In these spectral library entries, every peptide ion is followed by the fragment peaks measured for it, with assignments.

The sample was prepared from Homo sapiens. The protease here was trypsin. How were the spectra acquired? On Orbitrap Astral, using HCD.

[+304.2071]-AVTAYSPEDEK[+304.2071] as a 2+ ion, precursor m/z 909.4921
138.054: 21
141.102: 19
175.119: 24
228.096: 22
284.158: 20
310.048: 17
327.133: 17
348.258: 39 a(1)+
364.202: 16
376.252: 100 b(1)+
392.247: 22
447.330: 32 a(2)+
451.320: 77 y(1)+
475.320: 54 b(2)+
514.780: 21
515.942: 18
525.904: 41
558.361: 25 b(3)-H2O+
576.363: 54 b(3)+
647.406: 42 b(4)+
652.376: 19
653.813: 41
760.867: 18
783.856: 27
809.477: 25
810.469: 32 b(5)+
813.953: 26
873.513: 28
879.487: 19 b(6)-H2O+
897.502: 25 b(6)+
919.435: 26
921.485: 66 y(5)+
1008.519: 58 y(6)+
1044.511: 28
1128.882: 38
1153.593: 27
1171.583: 70 y(7)+
1224.600: 24 y(8)-H2O+
1589.809: 17
1657.823: 17
Confidence in the match: very strong

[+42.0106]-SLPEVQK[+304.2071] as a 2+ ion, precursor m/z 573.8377
175.118: 4
183.149: 100
211.144: 27
213.161: 4
215.139: 21 a(2)+
230.170: 6
243.134: 11 b(2)+
281.679: 6
290.192: 5
305.213: 7 intact tag
326.171: 21 internal PEV
365.211: 5
388.286: 7
435.254: 4
451.319: 41 y(1)+
452.773: 34 y(5)++
456.296: 5
461.303: 5
538.155: 5
556.837: 6
561.364: 6 y(2)-H2O+
562.348: 15 y(2)-NH3+
579.380: 25 y(2)+
610.808: 6
614.998: 7
669.112: 6
672.519: 7
675.378: 6
677.381: 16
694.405: 79
703.486: 4
804.022: 11
807.488: 22 y(4)+
822.313: 16
904.541: 8 y(5)+
905.906: 4
914.227: 7
918.635: 23
939.335: 7
1225.593: 10
Confidence in the match: strong

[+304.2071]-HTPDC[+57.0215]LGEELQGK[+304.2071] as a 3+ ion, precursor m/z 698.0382
175.119: 33
187.071: 19 internal GE
230.171: 21
305.213: 13 intact tag
309.697: 25
373.117: 21 internal PDC[+57.0215]
378.202: 35 b(4)++
412.712: 17
413.224: 16
435.219: 17
442.272: 48 b(1)+
444.221: 26
449.212: 16 b(5)-H2O++
451.320: 28 y(1)+
458.218: 68 b(5)++
491.759: 17
492.258: 19
499.292: 19
500.761: 13
501.264: 14
508.342: 100 y(2)+
543.270: 31 b(7)++
543.320: 53 b(2)+
594.296: 21
599.285: 20
607.794: 33 b(8)++
618.389: 20 y(3)-H2O+
619.374: 20 y(3)-NH3+
634.313: 15
636.402: 57 y(3)+
672.812: 33
738.377: 15
749.480: 20 y(4)+
792.405: 14
805.414: 16
962.447: 20
1233.561: 15
1234.557: 35
1238.573: 19
1240.581: 32
Confidence in the match: very strong